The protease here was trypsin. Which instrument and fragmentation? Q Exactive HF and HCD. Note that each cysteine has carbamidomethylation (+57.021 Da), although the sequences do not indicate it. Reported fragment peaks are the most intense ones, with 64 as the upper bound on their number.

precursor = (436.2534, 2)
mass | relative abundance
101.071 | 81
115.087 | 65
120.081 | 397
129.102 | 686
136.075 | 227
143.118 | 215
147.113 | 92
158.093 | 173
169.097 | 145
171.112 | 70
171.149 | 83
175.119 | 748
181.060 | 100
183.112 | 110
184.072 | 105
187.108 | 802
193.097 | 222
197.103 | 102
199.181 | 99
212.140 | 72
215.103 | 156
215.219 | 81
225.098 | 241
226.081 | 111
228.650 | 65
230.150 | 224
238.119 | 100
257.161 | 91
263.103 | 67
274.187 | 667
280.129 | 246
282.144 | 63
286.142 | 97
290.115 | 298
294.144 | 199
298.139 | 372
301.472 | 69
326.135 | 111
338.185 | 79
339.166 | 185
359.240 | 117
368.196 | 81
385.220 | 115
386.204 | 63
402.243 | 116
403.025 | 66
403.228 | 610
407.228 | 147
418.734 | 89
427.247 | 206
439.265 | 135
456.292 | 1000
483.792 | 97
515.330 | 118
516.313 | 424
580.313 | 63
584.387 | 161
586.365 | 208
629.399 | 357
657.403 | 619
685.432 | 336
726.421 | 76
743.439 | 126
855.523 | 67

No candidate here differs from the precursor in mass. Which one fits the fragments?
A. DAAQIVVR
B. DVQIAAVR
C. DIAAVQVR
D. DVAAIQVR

D, sequence DVAAIQVR.

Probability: 95%
Annotated peaks:
y1 +R: 175.119
y2 +V: 274.187
y3 +Q: 402.243
y4 +I: 515.330
y5 +A: 586.365
y6 +A: 657.403
b2 +DV: 215.103
b3 +A: 286.142
y1-NH3: 158.093
y2-NH3: 257.161
y3-NH3: 385.220
b4-H2O: 339.166
b6-H2O: 580.313
a2: 187.108
parent-H2O++: 427.247
immonium Q: 101.071
Probably co-isolated: QNLIEVR, 2+, precursor 436.25. Ions: y3 403.228, y4 516.313, y5 629.399, y6 743.439